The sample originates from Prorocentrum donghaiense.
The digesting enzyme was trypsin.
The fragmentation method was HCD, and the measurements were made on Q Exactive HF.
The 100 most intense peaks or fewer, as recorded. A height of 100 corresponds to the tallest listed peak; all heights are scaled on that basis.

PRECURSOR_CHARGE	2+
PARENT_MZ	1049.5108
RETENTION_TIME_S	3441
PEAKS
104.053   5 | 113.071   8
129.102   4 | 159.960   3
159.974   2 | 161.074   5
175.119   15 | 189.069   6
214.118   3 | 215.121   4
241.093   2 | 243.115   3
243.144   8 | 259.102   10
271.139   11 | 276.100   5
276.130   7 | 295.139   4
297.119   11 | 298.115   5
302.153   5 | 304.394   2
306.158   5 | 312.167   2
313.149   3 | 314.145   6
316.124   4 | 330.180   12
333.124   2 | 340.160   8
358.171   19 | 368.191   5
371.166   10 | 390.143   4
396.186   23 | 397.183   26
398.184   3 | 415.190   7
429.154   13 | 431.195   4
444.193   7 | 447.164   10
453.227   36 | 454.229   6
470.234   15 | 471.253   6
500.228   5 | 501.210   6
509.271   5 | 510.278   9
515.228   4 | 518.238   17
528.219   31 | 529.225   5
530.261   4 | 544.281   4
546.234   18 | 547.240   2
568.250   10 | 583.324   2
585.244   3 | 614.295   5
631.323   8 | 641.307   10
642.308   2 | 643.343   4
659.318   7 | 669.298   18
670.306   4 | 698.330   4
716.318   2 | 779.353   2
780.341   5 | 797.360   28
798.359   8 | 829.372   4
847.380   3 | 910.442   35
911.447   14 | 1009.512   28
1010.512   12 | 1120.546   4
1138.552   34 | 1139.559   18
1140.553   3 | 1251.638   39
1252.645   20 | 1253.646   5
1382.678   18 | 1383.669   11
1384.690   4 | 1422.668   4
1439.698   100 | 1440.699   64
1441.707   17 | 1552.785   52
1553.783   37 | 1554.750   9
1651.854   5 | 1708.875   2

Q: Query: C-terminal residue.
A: Arginine (R).

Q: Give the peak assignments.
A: 1439.698: y12, 1440.699: y12 iso1, 1552.785: y13, 1251.638: y10, 1553.783: y13 iso1, 453.227: y3, 910.442: y7, 1138.552: y9, 528.219: b7-H2O, 797.360: y6, 1009.512: y8, 1252.645: y10 iso1, 1382.678: y11, 669.298: y5, 546.234: b7, 1139.559: y9 iso1, 518.238: a7, 1441.707: y12 iso2, 175.119: y1, 911.447: y7 iso1, 429.154: b6-H2O, 1010.512: y8 iso1, 271.139: int(GGGV), 447.164: b6, 568.250: y4, 259.102: int(SGGG), 641.307: b8-H2O, 631.323: a8, 798.359: y6 iso1, 659.318: b8, 189.069: b2, 454.229: y3 iso1, 529.225: b7-H2O iso1, 104.053: imm M, 161.074: a2, 306.158: y2, 276.100: b3, 1253.646: y10 iso2, 780.341: y6-NH3, 1651.854: y14, 302.153: int(IGM), 698.330: b9-H2O, 390.143: b5, 670.306: y5 iso1, 431.195: int(GMLE), 1120.546: y9-H2O, 829.372: b10-H2O, 1422.668: y12-NH3, 1140.553: y9 iso2, 847.380: b10, 214.118: int(GGV), 779.353: y6-H2O, 547.240: b7 iso1, 642.308: b8-H2O iso1, 333.124: b4, 1708.875: y15

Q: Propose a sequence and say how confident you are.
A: GMSGGGVIGMLEVIQTDFMR (99%)

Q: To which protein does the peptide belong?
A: Uncharacterized protein (PCOR1329_LOCUS37099, A0ABN9TAG7, Prorocentrum cordatum), residues 550 to 569 (other genes whose proteins hold it: 2).